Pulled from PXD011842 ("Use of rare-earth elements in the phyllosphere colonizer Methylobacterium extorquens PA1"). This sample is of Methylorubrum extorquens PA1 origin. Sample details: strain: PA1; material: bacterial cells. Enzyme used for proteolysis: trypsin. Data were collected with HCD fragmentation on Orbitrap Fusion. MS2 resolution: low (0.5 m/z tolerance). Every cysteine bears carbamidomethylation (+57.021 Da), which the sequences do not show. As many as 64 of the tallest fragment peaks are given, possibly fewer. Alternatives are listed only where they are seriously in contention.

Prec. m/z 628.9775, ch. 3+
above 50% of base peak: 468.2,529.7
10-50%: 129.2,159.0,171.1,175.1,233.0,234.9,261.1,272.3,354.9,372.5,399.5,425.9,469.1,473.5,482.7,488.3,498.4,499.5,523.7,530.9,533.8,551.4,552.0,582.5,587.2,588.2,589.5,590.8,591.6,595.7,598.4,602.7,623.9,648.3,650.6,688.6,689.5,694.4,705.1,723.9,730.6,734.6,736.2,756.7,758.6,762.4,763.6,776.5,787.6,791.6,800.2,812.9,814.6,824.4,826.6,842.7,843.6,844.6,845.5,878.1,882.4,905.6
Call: MELTDDFKNGFVEALR (prob. 99%)
Share of listed intensity explained: 19%
Precursor neutral mass: 1883.911 Da
Order taken from the database: M1-E2, L3-D5, F7-K8, N9-F11, E13-L15
Matched peaks: y1 175.1 | a2 233.0 | b2 261.1 | y4 488.3 | y5 587.2 | y10++ 590.8 | y11++ 648.3 | b6 705.1 | y14++ 812.9 | y8 905.6